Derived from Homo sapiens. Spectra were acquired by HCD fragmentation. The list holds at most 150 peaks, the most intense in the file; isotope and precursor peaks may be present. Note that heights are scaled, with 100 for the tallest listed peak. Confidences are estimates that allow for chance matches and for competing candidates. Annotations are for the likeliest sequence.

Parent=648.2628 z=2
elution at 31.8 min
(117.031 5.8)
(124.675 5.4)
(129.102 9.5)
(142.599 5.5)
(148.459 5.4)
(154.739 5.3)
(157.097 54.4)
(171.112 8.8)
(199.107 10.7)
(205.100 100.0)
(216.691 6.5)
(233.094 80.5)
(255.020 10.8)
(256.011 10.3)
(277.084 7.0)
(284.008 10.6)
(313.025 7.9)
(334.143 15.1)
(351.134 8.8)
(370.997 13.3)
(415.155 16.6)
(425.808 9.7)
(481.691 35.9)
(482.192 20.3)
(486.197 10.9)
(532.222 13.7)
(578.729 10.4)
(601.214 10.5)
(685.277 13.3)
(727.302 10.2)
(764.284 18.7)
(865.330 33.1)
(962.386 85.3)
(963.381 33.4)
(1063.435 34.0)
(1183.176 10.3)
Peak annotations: 415.16 y_4 | 486.20 y_5 +A | 601.21 y_6 +D | 764.28 y_7 +Y | 865.33 y_8 +T | 962.39 y_9 +P | 481.69 y_9²⁺ | 1063.44 y_10 +T | 532.22 y_10²⁺ | 233.09 b_2 +TM | 334.14 b_3 +T | 205.10 a_2 | 171.11 int. TP-CO | 199.11 int. TP | 482.19 y_9²⁺ isotope | 963.38 y_9 isotope
Candidates:
1) TMTPTYDAHDGS	confident
Mods: none; Chemical formula: C53H78N14O22S; Mass error: -2.0 ppm; Explained intensity: 71%; Backbone bonds with an ion: 7 of 11; Taxon: Homo sapiens